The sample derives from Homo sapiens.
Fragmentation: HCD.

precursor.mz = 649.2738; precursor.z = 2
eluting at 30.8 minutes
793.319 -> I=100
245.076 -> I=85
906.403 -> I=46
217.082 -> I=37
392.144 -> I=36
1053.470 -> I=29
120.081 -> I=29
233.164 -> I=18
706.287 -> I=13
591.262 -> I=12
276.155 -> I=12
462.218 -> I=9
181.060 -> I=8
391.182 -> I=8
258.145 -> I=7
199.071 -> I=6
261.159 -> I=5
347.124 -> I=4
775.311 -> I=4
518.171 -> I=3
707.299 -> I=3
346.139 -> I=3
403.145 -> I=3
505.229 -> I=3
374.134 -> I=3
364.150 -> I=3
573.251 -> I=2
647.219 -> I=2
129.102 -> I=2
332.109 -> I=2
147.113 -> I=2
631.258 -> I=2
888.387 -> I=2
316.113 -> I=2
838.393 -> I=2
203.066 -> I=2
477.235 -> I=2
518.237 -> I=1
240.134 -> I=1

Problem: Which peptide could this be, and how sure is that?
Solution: DEFISDEADEK (firm)

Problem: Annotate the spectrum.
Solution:
ion	m/z
y7	793.319
b2	245.076
y8	906.403
a2	217.082
b3	392.144
y9	1053.470
F immonium	120.081
int FI-28	233.164
y6	706.287
y5	591.262
y2	276.155
y4	462.218
y3	391.182
y2-18	258.145
int FI	261.159
y7-18	775.311
int SDEA	403.145
b4	505.229
b3-18	374.134
a3	364.150
y5-18	573.251
y1-18	129.102
int SDE	332.109
y1	147.113
y8-18	888.387
int DEA	316.113
int SD	203.066
a4	477.235
y9-18^2+	518.237

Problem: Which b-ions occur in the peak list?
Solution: b2, b3 and b4.

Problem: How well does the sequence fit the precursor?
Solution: Using the theoretical m/z of 649.2752, one obtains an error of -2.1 ppm.